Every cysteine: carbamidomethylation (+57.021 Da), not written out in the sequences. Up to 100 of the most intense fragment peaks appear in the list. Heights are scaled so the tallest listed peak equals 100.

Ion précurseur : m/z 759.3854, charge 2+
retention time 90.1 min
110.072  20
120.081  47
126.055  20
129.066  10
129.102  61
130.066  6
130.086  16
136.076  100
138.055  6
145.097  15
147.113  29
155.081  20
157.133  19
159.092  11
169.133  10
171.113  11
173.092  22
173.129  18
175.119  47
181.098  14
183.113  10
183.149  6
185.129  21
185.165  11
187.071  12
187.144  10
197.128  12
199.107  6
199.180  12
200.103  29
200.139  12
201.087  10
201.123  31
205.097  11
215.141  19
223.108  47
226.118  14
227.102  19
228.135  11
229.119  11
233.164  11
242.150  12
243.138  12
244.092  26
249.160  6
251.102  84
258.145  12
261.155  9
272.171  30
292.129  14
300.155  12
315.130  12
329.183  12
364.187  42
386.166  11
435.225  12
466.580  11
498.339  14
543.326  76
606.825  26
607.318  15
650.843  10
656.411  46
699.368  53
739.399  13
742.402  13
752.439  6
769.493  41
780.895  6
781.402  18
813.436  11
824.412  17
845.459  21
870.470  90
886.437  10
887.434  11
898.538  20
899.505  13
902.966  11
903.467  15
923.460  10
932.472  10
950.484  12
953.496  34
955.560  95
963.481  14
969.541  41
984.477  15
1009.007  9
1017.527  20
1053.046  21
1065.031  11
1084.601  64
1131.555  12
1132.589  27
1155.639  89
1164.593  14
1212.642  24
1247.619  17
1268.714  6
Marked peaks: 175.119 y1 | 272.171 y2 | 498.339 y4 | 742.402 y6 | 813.436 y7 | 870.470 y8 | 969.541 y9 | 1132.589 y10 | 1247.619 y11 | 200.103 b3 | 386.166 b5 | 650.843 y12-H2O^2 | 136.076 imm. Y
Putative peptide: AAGADYVGAEDLIPR, 99%
Modified residues: none
Molecular formula: C66H104N18O23
Precursor error: +2.7 ppm
Explained intensity: 20%
Backbone bonds with an ion: 10 of 14
Precursor neutral mass: 1516.756 Da

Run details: The peptides result from digestion with trypsin.